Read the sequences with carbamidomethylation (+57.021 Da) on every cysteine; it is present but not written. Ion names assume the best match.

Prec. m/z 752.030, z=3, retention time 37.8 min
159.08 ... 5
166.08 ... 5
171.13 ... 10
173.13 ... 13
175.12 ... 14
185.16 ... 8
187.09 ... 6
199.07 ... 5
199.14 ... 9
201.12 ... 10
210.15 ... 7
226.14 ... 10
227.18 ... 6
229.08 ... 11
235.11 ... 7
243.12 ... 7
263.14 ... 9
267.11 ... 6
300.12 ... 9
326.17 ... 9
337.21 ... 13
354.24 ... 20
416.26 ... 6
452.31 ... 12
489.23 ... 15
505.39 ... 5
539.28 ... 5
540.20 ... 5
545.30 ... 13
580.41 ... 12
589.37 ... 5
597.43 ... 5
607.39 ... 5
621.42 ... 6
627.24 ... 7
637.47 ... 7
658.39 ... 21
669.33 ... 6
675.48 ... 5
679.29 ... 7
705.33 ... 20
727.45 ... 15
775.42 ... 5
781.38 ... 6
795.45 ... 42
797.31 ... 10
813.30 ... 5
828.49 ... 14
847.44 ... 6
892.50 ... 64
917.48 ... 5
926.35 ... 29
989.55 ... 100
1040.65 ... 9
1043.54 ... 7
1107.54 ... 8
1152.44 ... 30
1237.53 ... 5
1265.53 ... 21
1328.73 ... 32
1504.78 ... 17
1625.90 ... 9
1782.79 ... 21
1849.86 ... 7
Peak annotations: 175.12 [y1], 416.26 [y3], 545.30 [y4], 658.39 [y5], 795.45 [y6], 892.50 [y7], 989.55 [y8], 1328.73 [y11], 229.08 [b2], 300.12 [b3], 797.31 [b8], 926.35 [b9], 1152.44 [b11], 1265.53 [b12], 1237.53 [a12], 267.11 [internal EH]
Likeliest peptide: [Acetyl]-ADASSGEHEPELPPHLELQR
Match confidence: very high, 99%
Not ruled out: none close
Elemental formula: C96H148N28O35
Share of listed intensity explained: 50%
Protein: DNA-directed RNA polymerases I and III subunit RPAC1 (LOC112282448, A9T5P0)
Observed mass: 2253.068 Da

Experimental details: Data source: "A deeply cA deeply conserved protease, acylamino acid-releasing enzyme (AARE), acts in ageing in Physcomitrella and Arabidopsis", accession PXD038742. The sample: organism: Physcomitrella patens. Digestion of the proteins employed trypsin. Acquisition was done on Q Exactive.